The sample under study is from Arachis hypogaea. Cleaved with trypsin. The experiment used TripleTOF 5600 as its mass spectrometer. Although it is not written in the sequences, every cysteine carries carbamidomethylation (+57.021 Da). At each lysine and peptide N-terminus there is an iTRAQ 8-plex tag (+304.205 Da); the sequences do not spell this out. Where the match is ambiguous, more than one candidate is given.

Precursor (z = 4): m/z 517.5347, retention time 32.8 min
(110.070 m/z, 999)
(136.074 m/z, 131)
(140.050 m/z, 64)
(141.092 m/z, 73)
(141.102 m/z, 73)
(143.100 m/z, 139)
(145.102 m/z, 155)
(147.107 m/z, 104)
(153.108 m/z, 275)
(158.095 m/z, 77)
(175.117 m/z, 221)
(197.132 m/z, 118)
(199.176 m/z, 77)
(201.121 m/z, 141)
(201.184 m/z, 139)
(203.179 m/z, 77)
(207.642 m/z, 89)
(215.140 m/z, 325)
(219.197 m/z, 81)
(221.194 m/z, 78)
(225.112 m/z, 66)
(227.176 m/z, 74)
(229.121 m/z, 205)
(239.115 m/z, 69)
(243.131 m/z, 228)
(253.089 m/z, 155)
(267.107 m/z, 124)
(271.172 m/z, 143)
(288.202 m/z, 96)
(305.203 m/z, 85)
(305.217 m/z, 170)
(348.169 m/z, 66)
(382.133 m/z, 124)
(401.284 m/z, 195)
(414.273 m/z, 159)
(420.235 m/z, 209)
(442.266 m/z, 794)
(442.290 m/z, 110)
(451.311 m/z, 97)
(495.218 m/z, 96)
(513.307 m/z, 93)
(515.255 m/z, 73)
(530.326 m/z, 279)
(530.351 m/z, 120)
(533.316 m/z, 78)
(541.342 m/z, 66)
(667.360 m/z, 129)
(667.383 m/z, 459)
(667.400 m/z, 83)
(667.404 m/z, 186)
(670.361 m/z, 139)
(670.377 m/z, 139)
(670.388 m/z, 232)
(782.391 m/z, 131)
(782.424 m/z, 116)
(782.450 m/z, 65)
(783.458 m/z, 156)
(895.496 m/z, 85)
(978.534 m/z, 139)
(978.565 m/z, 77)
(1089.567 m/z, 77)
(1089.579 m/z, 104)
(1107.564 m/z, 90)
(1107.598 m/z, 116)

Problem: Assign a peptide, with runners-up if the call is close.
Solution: HVEIIEM(ox)IDHELIR (99%)

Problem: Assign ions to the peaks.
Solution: 110.070 imm(H); 158.095 y1-NH3; 175.117 y1; 215.140 int EI-CO; 227.176 int II; 239.115 int HE-CO; 243.131 int EI; 253.089 int DH; 267.107 int HE; 271.172 b2++; 288.202 y2; 382.133 int DHE; 401.284 y3; 414.273 a1; 442.266 b1; 495.218 int IDHE; 530.326 y4; 541.342 b2; 667.383 y5; 670.388 b3; 782.424 y6; 783.458 b4; 895.496 y7; 978.534 y8-CH4SO

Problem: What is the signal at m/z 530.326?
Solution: The peak at m/z 530.326 is y4: the last 4 residues (ELIR), charge 1+.

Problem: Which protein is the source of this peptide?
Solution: Alpha-1,4 glucan phosphorylase (Ahy_A10g047551, A0A445B2U3), residues 475 to 488; the same sequence is also encoded elsewhere (other genes: 1).